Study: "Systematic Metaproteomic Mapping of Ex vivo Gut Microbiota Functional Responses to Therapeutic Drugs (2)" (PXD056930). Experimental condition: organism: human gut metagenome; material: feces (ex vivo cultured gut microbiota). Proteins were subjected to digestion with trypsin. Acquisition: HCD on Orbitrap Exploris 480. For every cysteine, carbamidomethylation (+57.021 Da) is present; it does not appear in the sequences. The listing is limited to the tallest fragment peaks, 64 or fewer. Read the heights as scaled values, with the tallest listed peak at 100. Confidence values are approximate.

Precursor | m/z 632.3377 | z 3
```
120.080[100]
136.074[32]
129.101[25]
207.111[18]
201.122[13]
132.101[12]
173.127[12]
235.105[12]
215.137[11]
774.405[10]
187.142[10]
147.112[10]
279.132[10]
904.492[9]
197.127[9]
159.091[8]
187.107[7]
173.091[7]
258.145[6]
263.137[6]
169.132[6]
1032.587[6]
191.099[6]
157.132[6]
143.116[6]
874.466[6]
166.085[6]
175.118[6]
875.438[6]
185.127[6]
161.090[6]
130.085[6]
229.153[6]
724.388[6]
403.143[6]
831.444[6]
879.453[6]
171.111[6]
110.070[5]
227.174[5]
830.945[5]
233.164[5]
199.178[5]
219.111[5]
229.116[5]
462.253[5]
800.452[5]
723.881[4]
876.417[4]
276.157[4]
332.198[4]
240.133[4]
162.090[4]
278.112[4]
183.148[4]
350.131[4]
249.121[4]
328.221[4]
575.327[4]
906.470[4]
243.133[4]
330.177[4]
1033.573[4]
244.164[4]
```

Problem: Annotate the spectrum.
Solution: {"147.112": "y1", "462.253": "y4", "904.492": "y8", "1032.587": "y9", "723.881": "y13++", "774.405": "y14++", "830.945": "y15++", "874.466": "y16++", "235.105": "b2", "129.101": "y1-H2O", "130.085": "y1-NH3", "258.145": "y2-H2O", "330.177": "b3-H2O", "207.111": "a2", "403.143": "internal-TADD", "120.080": "Imm-F", "724.388": "y13++ iso1", "831.444": "y15++ iso1"}

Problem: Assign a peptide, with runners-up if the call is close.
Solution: FSLTADDIKTEVLSVEK
ID confidence: 99%

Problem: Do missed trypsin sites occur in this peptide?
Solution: Missed cleavages: 1; C-terminal to K9.